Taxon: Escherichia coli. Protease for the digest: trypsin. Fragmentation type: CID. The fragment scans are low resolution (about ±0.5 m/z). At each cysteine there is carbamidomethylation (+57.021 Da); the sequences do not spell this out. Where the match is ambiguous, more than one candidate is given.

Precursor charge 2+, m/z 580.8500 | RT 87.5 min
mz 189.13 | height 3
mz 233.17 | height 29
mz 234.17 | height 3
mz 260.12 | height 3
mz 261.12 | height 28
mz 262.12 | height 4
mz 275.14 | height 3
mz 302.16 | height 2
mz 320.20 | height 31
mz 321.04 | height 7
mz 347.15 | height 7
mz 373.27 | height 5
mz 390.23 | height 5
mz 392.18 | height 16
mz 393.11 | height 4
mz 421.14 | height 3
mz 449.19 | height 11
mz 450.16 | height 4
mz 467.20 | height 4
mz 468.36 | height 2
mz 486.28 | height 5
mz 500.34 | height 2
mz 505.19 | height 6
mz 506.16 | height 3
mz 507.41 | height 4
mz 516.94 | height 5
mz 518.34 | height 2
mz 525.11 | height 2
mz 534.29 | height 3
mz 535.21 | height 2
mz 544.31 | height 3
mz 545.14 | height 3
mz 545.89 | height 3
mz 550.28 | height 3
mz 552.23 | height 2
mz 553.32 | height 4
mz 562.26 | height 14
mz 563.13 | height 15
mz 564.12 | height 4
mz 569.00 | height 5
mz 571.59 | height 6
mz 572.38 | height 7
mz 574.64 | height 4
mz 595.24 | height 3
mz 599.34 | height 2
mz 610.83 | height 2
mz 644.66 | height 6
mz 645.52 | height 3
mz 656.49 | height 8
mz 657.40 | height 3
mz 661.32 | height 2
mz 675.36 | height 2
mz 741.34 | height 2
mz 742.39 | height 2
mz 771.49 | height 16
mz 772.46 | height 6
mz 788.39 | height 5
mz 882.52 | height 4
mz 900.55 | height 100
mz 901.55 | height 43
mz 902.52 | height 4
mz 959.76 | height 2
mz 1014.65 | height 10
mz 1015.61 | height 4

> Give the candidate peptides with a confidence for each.
- FIEDGLLLIK [99%]

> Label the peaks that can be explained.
{"a2": 233.17, "y2": 260.12, "b2": 261.12, "y3": 373.27, "b3": 390.23, "y4": 486.28, "b4": 505.19, "a5": 534.29, "b5-H2O": 544.31, "b5": 562.26, "y6": 656.49, "b6": 675.36, "y7": 771.49, "y7 13C": 772.46, "b7": 788.39, "y8-H2O": 882.52, "y8": 900.55, "b9": 1014.65, "b9 13C": 1015.61}

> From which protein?
Guanine deaminase (guaD, P76641), residues 34 to 43.